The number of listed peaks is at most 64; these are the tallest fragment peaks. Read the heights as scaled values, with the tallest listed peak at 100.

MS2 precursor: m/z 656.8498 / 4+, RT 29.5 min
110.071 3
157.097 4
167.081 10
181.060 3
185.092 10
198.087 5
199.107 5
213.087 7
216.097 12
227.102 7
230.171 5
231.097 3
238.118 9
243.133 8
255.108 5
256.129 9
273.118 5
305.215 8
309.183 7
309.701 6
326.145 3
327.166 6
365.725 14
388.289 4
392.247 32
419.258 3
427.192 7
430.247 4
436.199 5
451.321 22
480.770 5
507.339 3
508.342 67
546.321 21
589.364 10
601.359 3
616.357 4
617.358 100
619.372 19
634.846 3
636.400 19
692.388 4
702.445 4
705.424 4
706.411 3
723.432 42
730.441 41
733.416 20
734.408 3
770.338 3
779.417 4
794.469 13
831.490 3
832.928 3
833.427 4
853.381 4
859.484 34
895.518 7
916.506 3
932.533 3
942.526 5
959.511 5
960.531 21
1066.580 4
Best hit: [TMTpro]-SPGALETPSAAGSQGNTASQGK[TMTpro] [confident]
Modifications: a TMTpro tag on the N-terminus and a TMTpro tag on K22 | Elemental formula: C97[13C]14H184N28[15N]4O40 | Mass error: +0.1 ppm | Matched intensity: 81% | Protein: PALM2-AKAP2 fusion protein (PALM2AKAP2, Q9Y2D5) | Residues: 624-645 | Taxon: Homo sapiens | Neutral mass: 2623.370 Da
Fragment annotation: 157.097 -> internal PS-CO; 167.081 -> internal PS-H2O; 185.092 -> internal PS; 198.087 -> internal SQ-H2O; 199.107 -> internal TP; 213.087 -> internal ET-H2O; 216.097 -> internal SQ; 231.097 -> internal ET; 238.118 -> internal PSA-H2O; 243.133 -> internal LE; 255.108 -> internal GSQ-H2O; 256.129 -> internal PSA; 273.118 -> internal GSQ; 305.215 -> cleaved tag; 327.166 -> internal PSAA; 392.247 -> b1; 451.321 -> y1; 508.342 -> y2; 546.321 -> b3; 589.364 -> a4; 617.358 -> b4; 619.372 -> y3-NH3; 636.400 -> y3; 702.445 -> a5; 705.424 -> y4-H2O; 706.411 -> y4-NH3; 723.432 -> y4; 730.441 -> b5; 794.469 -> y5; 831.490 -> a6; 832.928 -> y15++; 833.427 -> y15++ iso1; 859.484 -> b6; 895.518 -> y6; 932.533 -> a7; 942.526 -> b7-H2O; 960.531 -> b7; 1066.580 -> y8

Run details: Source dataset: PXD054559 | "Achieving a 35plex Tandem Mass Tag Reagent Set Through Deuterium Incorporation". The sample analysed here came from Homo sapiens. Recorded for this sample: material: cells. For digestion, trypsin was used. Precursors were fragmented using HCD.